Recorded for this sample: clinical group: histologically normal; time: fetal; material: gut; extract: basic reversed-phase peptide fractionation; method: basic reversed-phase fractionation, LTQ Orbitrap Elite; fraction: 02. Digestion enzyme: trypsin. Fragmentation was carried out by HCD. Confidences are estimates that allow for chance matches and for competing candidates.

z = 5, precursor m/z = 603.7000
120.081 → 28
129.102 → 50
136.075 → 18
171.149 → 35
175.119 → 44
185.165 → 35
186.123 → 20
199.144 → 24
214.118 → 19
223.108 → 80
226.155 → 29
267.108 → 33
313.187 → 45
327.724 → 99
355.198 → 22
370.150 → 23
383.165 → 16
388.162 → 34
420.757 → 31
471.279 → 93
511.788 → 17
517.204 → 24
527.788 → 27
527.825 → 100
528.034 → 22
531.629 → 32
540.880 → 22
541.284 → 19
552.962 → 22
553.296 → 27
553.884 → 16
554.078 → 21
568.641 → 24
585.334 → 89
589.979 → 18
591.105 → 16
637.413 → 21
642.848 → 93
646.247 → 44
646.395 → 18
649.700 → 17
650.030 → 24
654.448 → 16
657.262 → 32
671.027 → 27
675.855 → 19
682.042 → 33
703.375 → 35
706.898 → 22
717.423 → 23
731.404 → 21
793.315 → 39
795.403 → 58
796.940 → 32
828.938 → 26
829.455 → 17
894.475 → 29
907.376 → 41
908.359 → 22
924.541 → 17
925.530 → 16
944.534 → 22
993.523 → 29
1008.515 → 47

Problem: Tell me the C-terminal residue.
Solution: Arginine, symbol R.

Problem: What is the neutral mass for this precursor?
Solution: By the relation M = (m/z − 1.00728) × 5, M is 3013.464 Da.

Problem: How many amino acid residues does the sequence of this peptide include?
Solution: 25 residues in total.

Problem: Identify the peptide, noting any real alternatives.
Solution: SYHEEFNPPKEPM[+15.9949]KDDITGEPLIRR
Estimated probability: 99%

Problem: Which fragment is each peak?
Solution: 120.081 (F immonium) | 136.075 (Y immonium) | 175.119 (y1) | 223.108 (a2) | 226.155 (int(PK)) | 267.108 (int(HE)) | 327.724 (y5 2+) | 355.198 (int(PKE)) | 370.150 (b3-H2O) | 388.162 (b3) | 420.757 (y7 2+) | 471.279 (y8 2+) | 517.204 (b4) | 527.825 (y9 2+) | 552.962 (y14 3+) | 553.296 (y14 3+ 13C) | 585.334 (y10 2+) | 637.413 (y5-NH3) | 642.848 (y11 2+) | 646.247 (b5) | 654.448 (y5) | 671.027 (y17 3+) | 703.375 (y18 3+) | 706.898 (y12 2+) | 793.315 (b6) | 796.940 (y14-CH4SO 2+) | 828.938 (y14 2+)

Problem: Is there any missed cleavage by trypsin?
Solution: Count: 3. Location: after K10, K14 and R24.